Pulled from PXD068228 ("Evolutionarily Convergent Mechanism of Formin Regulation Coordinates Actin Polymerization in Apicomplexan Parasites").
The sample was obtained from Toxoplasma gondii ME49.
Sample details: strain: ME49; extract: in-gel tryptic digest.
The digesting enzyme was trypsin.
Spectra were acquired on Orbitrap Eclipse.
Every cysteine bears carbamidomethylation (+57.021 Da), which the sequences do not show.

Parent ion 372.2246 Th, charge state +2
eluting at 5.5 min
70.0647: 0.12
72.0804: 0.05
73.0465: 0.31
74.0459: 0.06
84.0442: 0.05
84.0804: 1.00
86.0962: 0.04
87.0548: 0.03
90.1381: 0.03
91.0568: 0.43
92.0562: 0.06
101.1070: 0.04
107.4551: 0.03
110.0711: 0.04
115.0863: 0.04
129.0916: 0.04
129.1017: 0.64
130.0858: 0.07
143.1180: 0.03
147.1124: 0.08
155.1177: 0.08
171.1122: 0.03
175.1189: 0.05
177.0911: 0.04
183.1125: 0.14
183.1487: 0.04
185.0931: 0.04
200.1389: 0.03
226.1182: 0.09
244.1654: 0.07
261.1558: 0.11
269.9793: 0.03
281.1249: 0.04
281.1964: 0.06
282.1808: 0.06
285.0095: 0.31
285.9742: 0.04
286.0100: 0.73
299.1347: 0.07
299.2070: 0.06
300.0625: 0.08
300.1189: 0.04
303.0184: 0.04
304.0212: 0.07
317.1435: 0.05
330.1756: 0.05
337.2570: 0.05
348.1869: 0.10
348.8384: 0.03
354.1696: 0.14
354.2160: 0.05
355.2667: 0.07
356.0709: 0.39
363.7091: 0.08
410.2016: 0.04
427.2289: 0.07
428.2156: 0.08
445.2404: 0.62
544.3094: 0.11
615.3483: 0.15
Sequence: KAVPSNK
Confidence in the match: near certain
Mods: none
Elemental formula: C32H58N10O10
Calculated mass: 742.4337 Da
Mass error: +1.2 ppm
Measured neutral mass: 742.435 Da
Order not shown by the fragments: none
Assignments:
y_1	147.1124
y_2	261.1558
y_3	348.1869
y_4	445.2404
y_5	544.3094
y_6	615.3483
b_2	200.1389
b_3	299.2070
y_1-18	129.1017
y_1-17	130.0858
y_3-18	330.1756
y_4-18	427.2289
y_4-17	428.2156
b_2-17	183.1125
b_3-18	281.1964
b_3-17	282.1808
a_1	101.1070
prec-17^2+	363.7091
PSN-18 internal	281.1249
PSN internal	299.1347
immonium P	70.0647
immonium V	72.0804
immonium K-17	84.0804
immonium N	87.0548